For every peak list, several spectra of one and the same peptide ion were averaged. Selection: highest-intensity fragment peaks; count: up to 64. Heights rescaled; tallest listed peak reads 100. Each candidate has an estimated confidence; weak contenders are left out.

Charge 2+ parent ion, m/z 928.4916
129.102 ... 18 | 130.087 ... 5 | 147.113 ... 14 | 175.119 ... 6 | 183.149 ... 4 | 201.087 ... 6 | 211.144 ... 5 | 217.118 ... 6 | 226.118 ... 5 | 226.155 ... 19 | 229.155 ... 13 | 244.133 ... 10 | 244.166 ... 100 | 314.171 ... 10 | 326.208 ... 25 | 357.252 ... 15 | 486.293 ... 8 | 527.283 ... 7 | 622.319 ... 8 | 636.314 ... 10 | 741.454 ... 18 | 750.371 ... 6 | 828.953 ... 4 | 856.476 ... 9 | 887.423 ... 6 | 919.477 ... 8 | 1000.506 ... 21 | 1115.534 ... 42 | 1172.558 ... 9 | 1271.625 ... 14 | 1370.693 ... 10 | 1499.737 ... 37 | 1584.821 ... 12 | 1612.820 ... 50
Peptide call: AEETSNRVIN[Deamidated]GVVELPK (prob. 0.99)
Formula: C79H134N22O29; Monoisotopic mass: 1854.9687 Da; Explained intensity: 81%; Backbone bonds with an ion: 10 of 16; Protein match: Protein YdgH (ydgH, P76177); Residues: 96-112
Peak labels: 129.102 -> y1-H2O+, 130.087 -> y1-NH3+, 147.113 -> y1+, 183.149 -> internal-LP-CO, 201.087 -> b2+, 211.144 -> internal-LP, 226.155 -> y2-H2O+, 244.166 -> y2+, 357.252 -> y3+, 486.293 -> y4+, 636.314 -> b12++, 741.454 -> y7+, 750.371 -> b14++, 856.476 -> y8+, 887.423 -> b8+, 1000.506 -> b9+, 1115.534 -> b10+, 1172.558 -> b11+, 1271.625 -> b12+, 1370.693 -> b13+, 1499.737 -> b14+, 1584.821 -> a15+, 1612.820 -> b15+

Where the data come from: Sample organism: Escherichia coli. Fragmented using HCD.